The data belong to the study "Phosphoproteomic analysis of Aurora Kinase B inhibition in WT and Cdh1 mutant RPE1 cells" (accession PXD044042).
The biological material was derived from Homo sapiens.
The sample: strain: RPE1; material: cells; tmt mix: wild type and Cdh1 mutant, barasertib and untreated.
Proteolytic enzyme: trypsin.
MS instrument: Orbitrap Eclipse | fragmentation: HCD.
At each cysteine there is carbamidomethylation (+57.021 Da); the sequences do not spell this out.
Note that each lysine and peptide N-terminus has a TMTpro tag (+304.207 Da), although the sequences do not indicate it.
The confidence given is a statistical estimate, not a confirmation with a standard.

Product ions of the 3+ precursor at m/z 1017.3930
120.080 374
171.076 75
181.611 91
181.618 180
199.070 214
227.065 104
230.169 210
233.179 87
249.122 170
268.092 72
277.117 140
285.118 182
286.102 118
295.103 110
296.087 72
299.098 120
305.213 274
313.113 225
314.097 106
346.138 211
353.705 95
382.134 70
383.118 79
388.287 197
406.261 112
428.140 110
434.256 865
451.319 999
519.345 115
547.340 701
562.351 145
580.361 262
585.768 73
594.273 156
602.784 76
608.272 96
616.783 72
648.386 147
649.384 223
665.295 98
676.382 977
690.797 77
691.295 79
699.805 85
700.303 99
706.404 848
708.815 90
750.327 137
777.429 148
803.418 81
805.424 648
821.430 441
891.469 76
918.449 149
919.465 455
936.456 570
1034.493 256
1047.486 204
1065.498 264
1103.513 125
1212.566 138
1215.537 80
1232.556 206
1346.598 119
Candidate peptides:
#1 ELEENDS(+79.97)ENS(+79.97)EFEDDGS(+79.97)EK | 98%
Formula: C103[13C]14H181N24[15N]4O60P3
Backbone bonds with an ion: 8 of 18
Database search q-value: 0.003
Order not shown by the fragments: S7-S17
Assignments: [(451.319, "y1"), (580.361, "y2"), (434.256, "b1"), (547.340, "b2"), (676.382, "b3"), (805.424, "b4"), (919.465, "b5"), (1034.493, "b6"), (562.351, "y2-H2O"), (649.384, "y3-H3PO4"), (706.404, "y4-H3PO4"), (353.705, "y4-H3PO4++"), (821.430, "y5-H3PO4"), (936.456, "y6-H3PO4"), (1065.498, "y7-H3PO4"), (1212.566, "y8-H3PO4"), (1103.513, "b7-H3PO4"), (1232.556, "b8-H3PO4"), (1346.598, "b9-H3PO4"), (406.261, "a1"), (519.345, "a2"), (648.386, "a3"), (777.429, "a4"), (891.469, "a5"), (249.122, "internal EF-CO"), (277.117, "internal EF"), (120.080, "imm(F)"), (305.213, "tag ion")]